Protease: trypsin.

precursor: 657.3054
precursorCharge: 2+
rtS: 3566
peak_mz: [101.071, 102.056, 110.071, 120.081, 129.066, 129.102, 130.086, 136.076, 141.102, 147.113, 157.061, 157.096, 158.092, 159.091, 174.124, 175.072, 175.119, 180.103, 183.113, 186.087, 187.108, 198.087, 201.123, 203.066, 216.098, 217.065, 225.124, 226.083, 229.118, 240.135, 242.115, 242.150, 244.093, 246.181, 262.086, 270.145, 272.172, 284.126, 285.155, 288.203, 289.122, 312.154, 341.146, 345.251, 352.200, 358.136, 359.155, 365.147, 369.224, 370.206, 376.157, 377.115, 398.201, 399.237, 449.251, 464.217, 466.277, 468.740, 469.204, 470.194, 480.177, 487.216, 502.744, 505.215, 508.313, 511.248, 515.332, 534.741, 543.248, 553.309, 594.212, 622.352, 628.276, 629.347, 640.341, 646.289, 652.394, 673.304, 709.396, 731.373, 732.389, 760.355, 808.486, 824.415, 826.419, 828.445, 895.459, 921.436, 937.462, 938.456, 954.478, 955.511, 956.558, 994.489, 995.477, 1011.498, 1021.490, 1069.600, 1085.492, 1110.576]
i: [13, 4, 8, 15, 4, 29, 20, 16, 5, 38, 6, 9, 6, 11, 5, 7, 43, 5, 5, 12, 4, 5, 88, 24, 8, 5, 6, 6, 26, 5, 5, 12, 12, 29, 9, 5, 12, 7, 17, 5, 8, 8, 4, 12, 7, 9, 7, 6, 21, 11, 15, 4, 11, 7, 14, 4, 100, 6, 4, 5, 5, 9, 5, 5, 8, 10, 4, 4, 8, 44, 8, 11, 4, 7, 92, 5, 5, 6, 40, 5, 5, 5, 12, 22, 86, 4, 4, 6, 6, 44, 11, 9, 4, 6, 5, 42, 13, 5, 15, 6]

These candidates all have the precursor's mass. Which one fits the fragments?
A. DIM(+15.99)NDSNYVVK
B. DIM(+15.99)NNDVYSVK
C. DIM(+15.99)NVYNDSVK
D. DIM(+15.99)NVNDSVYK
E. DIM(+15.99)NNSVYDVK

A
Per candidate, the matched b and y ions number 11 for A, 8 for B, 8 for C, 7 for D and 8 for E.

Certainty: 99%
Peak annotations:
  147.11 y1+
  246.18 y2+
  345.25 y3+
  508.31 y4+
  622.35 y5+
  824.42 y7+
  938.46 y8+
  1085.49 y9+
  543.25 y9++
  229.12 b2+
  376.16 b3+
  129.10 y1-H2O+
  130.09 y1-NH3+
  921.44 y8-NH3+
  1021.49 y9-CH4SO+
  511.25 y9-CH4SO++
  534.74 y9-NH3++
  312.15 b3-CH4SO+
  201.12 a2+
  365.15 int(SNY)
  377.12 int(M(+15.99)ND)
  464.22 int(SNYV)
  136.08 imm(Y)
Probably co-isolated: SDVGQWSSPPPR, charge 2, m/z 656.82; its peaks: y1+ 175.12, b2+ 203.07, y2+ 272.17, b4+ 359.16, y3+ 369.22, y4+ 466.28, b5+ 487.22, y5+ 553.31, y6+ 640.34, y7+ 826.42, y8+ 954.48, y9+ 1011.50